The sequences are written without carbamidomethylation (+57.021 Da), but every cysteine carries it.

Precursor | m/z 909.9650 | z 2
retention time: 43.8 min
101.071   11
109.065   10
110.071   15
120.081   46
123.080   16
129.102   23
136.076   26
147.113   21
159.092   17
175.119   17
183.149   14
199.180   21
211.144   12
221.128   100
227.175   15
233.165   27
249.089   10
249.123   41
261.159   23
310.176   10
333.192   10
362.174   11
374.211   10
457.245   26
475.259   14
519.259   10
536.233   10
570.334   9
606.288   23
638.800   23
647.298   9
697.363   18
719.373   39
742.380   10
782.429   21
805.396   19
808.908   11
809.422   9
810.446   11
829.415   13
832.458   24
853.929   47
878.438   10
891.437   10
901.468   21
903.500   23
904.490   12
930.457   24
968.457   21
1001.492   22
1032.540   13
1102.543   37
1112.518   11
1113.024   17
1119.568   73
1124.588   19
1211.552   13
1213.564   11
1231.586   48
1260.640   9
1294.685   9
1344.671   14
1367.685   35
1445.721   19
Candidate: LLM[Oxidation]TLETATSGEVFYK
How sure: firm, 99%
Elemental formula: C82H131N17O27S; Precursor error: +1.8 ppm; Share of listed intensity explained: 32%; Protein's organism: Streptomyces albidoflavus; Neutral mass: 1817.915 Da
Annotation:
1231.586	y11
120.081	imm F
1102.543	y10
457.245	y3
136.076	imm Y
930.457	y8
129.102	y1-H2O
1001.492	y9
199.180	a2
147.113	y1
1445.721	y13
227.175	b2
1344.671	y12
475.259	b4
829.415	y7
362.174	int. LM[Oxidation]T
742.380	y6
374.211	b3
310.176	y2
570.334	b5-H2O

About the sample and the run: Proteins were digested with trypsin. Data were collected with HCD fragmentation on Orbitrap Exploris 480.